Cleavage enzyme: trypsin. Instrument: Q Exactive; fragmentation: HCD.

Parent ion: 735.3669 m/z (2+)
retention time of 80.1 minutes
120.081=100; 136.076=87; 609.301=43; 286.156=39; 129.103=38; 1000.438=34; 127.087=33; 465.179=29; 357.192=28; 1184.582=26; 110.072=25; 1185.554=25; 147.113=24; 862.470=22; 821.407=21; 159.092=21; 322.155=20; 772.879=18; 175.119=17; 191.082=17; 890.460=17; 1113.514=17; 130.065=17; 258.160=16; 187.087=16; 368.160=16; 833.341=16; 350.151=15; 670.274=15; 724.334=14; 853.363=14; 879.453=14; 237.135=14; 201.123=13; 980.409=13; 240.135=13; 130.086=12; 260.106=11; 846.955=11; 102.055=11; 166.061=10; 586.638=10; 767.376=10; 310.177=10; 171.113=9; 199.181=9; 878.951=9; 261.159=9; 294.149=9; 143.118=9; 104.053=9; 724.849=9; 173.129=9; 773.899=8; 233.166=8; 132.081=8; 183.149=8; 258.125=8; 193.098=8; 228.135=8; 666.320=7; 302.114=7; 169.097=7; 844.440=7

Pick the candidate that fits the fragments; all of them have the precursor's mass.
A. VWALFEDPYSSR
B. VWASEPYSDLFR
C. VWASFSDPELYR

A, peptide VWALFEDPYSSR. Number of matched b and y ions: 8 for A, 4 for B and 4 for C.

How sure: near certain
What each peak is:
102.055 immonium E
120.081 immonium F
136.076 immonium Y
159.092 immonium W
175.119 y1
258.160 a2
286.156 b2
357.192 b3
609.301 y5
724.334 y6
853.363 y7
1000.438 y8
1113.514 y9